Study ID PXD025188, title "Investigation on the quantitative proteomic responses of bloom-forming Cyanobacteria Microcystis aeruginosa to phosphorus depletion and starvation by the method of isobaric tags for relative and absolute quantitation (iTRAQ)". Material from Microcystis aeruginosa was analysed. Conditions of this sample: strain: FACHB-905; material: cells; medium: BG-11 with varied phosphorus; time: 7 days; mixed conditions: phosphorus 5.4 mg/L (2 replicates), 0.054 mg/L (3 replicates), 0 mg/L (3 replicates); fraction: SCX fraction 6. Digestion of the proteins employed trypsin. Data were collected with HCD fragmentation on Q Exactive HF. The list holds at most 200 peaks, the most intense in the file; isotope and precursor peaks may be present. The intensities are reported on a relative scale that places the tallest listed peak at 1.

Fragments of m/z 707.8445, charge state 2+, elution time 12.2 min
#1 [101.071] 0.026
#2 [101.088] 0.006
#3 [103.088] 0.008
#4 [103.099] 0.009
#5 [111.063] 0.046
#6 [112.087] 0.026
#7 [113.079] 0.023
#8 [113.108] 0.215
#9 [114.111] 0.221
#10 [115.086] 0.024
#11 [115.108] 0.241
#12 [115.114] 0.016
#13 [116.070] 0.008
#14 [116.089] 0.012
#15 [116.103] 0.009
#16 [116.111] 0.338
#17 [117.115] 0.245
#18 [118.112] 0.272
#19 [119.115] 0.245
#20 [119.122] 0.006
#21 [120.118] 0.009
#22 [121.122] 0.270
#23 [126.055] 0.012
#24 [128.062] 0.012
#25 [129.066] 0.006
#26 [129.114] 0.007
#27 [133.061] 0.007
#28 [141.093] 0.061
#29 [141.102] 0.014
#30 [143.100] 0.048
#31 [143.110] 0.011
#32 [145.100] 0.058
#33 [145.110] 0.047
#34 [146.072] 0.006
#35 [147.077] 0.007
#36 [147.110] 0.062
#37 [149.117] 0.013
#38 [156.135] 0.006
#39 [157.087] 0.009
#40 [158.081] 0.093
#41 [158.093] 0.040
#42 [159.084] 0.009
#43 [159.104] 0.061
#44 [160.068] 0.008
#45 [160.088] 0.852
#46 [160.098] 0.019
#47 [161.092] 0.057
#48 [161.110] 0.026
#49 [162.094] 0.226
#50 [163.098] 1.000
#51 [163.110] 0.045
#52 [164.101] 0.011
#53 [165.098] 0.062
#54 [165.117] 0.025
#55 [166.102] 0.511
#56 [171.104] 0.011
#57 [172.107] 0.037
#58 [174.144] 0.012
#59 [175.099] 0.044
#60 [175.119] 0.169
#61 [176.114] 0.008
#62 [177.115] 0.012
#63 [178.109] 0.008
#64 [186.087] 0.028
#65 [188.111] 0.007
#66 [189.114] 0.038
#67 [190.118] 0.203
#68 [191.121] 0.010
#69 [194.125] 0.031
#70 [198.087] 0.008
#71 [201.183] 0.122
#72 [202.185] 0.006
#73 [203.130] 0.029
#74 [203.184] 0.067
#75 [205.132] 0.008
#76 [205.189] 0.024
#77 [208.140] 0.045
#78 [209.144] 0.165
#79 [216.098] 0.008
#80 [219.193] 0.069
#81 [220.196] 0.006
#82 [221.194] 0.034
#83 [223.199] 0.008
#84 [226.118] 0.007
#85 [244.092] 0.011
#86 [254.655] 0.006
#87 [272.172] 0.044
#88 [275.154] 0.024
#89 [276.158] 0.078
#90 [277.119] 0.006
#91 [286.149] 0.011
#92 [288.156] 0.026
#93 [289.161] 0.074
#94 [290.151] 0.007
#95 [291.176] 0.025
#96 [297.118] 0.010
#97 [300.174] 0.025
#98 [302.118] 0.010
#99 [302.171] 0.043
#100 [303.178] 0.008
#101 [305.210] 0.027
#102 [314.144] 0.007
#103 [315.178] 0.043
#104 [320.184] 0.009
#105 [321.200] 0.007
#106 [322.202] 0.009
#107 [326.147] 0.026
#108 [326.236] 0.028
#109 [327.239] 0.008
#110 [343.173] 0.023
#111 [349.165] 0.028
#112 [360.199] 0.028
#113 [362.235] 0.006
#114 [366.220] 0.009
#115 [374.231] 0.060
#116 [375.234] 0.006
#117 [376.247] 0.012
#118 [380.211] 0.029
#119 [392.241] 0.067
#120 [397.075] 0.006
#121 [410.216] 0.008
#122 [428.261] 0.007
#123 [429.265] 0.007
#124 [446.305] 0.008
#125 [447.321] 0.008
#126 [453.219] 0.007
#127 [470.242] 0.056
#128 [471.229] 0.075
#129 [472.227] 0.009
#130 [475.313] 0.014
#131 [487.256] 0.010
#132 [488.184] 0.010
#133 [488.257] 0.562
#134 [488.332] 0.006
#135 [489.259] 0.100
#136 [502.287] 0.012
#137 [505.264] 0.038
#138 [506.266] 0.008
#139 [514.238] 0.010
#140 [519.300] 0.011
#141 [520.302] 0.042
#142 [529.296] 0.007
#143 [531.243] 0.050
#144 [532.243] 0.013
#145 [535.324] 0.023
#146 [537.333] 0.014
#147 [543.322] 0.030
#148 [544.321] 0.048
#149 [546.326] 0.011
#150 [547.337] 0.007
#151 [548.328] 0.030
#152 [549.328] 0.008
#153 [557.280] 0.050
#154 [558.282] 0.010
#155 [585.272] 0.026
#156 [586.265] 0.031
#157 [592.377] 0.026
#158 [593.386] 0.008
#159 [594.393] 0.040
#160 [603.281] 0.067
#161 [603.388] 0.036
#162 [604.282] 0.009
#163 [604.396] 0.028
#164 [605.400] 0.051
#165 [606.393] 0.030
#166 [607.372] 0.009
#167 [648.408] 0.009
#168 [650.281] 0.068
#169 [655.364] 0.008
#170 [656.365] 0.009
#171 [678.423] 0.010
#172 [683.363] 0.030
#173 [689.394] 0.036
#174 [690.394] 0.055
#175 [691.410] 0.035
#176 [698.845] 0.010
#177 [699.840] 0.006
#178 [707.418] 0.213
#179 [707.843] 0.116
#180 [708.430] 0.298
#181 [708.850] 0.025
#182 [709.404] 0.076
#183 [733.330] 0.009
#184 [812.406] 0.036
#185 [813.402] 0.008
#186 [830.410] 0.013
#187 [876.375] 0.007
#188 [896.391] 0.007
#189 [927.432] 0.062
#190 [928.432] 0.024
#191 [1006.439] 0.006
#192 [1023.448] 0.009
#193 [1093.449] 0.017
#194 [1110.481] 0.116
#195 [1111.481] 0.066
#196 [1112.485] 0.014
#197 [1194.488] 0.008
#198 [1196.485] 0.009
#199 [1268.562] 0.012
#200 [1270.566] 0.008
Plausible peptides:
1. (+304.21)-SQYEN(+0.98)QGQR	99%
PTMs: an iTRAQ 8-plex tag on the N-terminus and deamidation on N5
Theoretical neutral mass: 1413.6791 Da
Intensity explained: 34%
Source protein: DUF2252 domain-containing protein (MAE_02200, B0JM25)
Protein positions: 334-342
Taxon: Microcystis aeruginosa
Precursor neutral mass: 1413.674 Da
Peak annotations: 101.071 -> Imm-Q, 112.087 -> Imm-R-NH3, 113.108 -> reporter, 114.111 -> reporter, 115.108 -> reporter, 115.114 -> reporter, 116.103 -> reporter, 116.111 -> reporter, 117.115 -> reporter, 118.112 -> reporter, 119.115 -> reporter, 119.122 -> reporter, 120.118 -> reporter, 121.122 -> reporter, 129.114 -> Imm-R, 158.093 -> y1-NH3, 175.119 -> y1, 286.149 -> y2-NH3, 303.178 -> y2, 305.210 -> cleaved tag, 343.173 -> y3-NH3, 360.199 -> y3, 392.241 -> b1, 470.242 -> y4-H2O, 471.229 -> y4-NH3, 488.257 -> y4, 489.259 -> y4 iso1, 502.287 -> b2-H2O, 520.302 -> b2, 603.281 -> y5, 604.282 -> y5 iso1, 655.364 -> a3, 683.363 -> b3, 698.845 -> prec-H2O^2+, 707.843 -> prec^2+, 812.406 -> b4, 813.402 -> b4 iso1, 927.432 -> b5, 928.432 -> b5 iso1, 1023.448 -> y8